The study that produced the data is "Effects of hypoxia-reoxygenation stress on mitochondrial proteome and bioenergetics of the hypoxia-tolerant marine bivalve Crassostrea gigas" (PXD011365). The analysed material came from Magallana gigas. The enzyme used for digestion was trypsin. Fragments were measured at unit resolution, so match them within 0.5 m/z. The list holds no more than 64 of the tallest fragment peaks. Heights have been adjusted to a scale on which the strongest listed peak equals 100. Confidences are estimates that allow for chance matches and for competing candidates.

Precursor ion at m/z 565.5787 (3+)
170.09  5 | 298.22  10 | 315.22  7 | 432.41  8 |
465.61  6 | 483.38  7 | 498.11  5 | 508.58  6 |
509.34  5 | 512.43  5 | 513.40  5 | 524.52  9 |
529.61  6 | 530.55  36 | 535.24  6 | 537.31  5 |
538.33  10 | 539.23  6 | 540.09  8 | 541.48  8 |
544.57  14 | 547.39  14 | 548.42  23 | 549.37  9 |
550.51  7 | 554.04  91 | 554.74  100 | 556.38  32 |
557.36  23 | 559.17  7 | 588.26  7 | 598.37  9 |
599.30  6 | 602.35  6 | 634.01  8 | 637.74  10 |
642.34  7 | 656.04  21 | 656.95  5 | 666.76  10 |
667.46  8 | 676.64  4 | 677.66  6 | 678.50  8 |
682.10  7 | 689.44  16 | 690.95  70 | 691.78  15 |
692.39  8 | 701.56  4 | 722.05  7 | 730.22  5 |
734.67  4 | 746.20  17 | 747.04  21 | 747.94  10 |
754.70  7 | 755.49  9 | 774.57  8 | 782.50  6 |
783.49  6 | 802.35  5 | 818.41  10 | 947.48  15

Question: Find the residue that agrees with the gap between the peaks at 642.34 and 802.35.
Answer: The match is cysteine (C) with carbamidomethylation: gap 160.01, residue mass 160.03.

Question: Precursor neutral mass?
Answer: 1693.714 Da = 3 × (m/z − 1.00728).

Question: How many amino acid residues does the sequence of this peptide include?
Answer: Residue count: 13.

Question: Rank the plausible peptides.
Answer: WQNAVMYC(cam)TC(cam)PHK (prob. 99%)

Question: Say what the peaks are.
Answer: 298.22 [b2-NH3]; 315.22 [b2]; 598.37 [y9²⁺]; 634.01 [y10²⁺]; 642.34 [y5]; 690.95 [y11²⁺]; 730.22 [b6]; 802.35 [y6]

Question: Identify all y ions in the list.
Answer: y5, y6, y9, y10 and y11.

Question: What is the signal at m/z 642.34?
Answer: That's y5 at m/z 642.34, in other words the last 5 residues (TCPHK), charge 1+.

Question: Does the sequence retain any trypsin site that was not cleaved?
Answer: No, none.